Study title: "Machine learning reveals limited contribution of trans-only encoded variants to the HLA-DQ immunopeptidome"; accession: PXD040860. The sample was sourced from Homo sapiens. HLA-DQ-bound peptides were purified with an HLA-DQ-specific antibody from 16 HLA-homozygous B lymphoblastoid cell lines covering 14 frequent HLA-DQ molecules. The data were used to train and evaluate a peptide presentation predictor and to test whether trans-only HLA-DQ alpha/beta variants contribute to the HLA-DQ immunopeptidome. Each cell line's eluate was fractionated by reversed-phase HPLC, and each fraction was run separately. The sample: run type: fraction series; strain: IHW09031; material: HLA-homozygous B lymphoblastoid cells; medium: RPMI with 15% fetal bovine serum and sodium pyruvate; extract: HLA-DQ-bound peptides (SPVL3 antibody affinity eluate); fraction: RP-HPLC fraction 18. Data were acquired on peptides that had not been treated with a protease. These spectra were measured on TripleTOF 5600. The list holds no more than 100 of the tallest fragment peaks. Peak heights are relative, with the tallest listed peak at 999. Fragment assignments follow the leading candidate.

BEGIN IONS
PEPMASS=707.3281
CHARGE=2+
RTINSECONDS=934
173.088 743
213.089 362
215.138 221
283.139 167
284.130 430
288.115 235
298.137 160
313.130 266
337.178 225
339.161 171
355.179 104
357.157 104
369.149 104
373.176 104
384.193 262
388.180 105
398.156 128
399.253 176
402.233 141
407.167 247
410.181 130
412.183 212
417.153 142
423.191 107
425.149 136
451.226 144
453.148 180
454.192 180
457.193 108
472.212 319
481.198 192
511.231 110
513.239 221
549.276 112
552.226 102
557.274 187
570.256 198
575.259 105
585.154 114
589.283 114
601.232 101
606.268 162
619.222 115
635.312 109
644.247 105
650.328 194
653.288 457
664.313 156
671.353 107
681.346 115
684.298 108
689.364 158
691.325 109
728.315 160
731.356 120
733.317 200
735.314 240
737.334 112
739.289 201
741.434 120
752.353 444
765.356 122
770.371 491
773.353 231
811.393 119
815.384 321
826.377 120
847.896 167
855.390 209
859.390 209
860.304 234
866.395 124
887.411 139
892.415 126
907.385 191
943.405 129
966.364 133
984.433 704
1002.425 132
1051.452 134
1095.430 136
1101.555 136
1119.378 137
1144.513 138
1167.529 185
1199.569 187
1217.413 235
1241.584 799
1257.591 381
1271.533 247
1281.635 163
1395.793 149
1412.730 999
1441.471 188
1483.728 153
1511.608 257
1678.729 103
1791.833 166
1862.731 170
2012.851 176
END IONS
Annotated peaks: [(173.088, "y2"), (288.115, "y3"), (417.153, "y4"), (283.139, "b3"), (398.156, "b4"), (570.256, "b6"), (770.371, "b8"), (1241.584, "b12"), (826.377, "y8-H2O"), (552.226, "b6-H2O"), (653.288, "b7-H2O"), (752.353, "b8-H2O"), (866.395, "b9-H2O")]
Match: ANPDATTVNIEDPG [99%]
Theoretical neutral mass: 1412.6420 Da | Share of listed intensity explained: 20% | Bonds covered: 7 of 13 | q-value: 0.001 | Protein: Protein YIPF1 (YIPF1, Q9Y548) | Location: 21-34 | Measured neutral mass: 1412.642 Da | Order not shown by the fragments: A1-P3, A5-T6, T7-V8, N9-I10, P13-G14